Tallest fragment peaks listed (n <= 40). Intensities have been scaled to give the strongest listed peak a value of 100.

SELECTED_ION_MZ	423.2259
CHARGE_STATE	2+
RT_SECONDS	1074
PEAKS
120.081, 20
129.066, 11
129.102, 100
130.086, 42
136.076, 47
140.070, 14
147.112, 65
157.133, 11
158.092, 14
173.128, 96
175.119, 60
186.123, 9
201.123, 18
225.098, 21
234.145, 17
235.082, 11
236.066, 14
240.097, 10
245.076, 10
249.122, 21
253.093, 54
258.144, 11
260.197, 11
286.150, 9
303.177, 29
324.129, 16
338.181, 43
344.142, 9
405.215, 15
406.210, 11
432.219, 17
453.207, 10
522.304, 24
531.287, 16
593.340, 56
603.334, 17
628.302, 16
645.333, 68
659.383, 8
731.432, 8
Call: SLNVEQR
Match probability: 99%
Formula: C34H60N12O13
Calculated monoisotopic mass: 844.4403 Da
Matched intensity: 32%
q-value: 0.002
Protein match: E3 ubiquitin-protein ligase RNF123 (Rnf123, Q5XPI3)
Position in protein: 709-715
Protein's organism: Mus musculus
Measured neutral mass: 844.437 Da
Stretches of unproven order: S1-L2
Assigned peaks:
a2	173.13
y5	645.33
y1	175.12
y2	303.18
b2	201.12
y3	432.22
y4	531.29
y5-17	628.30
y1-17	158.09
y2-17	286.15

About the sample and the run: Organism: Mus musculus. Sample details: material: male germ cells; time: round spermatids; fraction: fraction 1. The enzyme used for digestion was trypsin. For these measurements the instrument was Q Exactive HF and fragmentation was done by HCD.